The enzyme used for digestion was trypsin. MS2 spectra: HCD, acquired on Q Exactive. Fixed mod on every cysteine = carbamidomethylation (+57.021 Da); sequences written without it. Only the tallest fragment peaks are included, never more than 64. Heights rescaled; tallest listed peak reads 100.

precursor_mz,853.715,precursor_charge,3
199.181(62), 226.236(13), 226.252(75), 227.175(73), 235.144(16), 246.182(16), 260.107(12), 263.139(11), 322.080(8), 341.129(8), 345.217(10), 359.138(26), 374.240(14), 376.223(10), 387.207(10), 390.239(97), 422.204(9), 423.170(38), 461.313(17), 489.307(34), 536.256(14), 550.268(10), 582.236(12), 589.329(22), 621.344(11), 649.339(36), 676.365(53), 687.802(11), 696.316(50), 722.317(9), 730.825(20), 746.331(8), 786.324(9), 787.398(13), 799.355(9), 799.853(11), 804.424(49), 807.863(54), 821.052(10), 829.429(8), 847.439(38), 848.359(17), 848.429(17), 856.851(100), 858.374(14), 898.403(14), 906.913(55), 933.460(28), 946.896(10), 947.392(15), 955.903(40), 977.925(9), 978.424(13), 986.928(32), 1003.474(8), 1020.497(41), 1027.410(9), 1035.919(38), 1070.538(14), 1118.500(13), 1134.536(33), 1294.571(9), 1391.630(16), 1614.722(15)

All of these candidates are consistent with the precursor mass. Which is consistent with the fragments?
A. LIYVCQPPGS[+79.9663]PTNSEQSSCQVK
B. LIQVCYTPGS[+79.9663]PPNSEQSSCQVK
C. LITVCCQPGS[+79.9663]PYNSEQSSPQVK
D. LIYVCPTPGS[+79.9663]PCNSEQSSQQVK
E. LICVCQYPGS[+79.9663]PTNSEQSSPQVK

Option D, LIYVCPTPGS[+79.9663]PCNSEQSSQQVK.

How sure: 99%
Peak annotations: 199.181 = a2, 227.175 = b2, 235.144 = int. YV-CO, 246.182 = y2, 260.107 = int. VC, 263.139 = int. YV, 322.080 = int. PGS[+79.9663], 341.129 = int. CPT-H2O, 359.138 = int. CPT, 374.240 = y3, 376.223 = int. IYV, 390.239 = b3, 423.170 = int. YVC, 461.313 = a4, 489.307 = b4, 536.256 = int. IYVC, 589.329 = y5, 621.344 = a5, 649.339 = b5, 676.365 = y6, 687.802 = y12-NH3^2+, 696.316 = y12^2+, 730.825 = y13-H3PO4^2+, 787.398 = y7-NH3, 804.424 = y7, 807.863 = y15-H3PO4^2+, 821.052 = p-H3PO4^3+, 829.429 = b7-H2O, 847.439 = b7, 856.851 = y15^2+, 906.913 = y17-H3PO4^2+, 933.460 = y8, 946.896 = y17-H2O^2+, 947.392 = y17-NH3^2+, 955.903 = y17^2+, 986.928 = y18-H3PO4^2+, 1003.474 = y9-NH3, 1020.497 = y9, 1027.410 = y18-NH3^2+, 1035.919 = y18^2+, 1070.538 = b10-H3PO4, 1134.536 = y10, 1294.571 = y11, 1391.630 = y12, 1614.722 = y15-H3PO4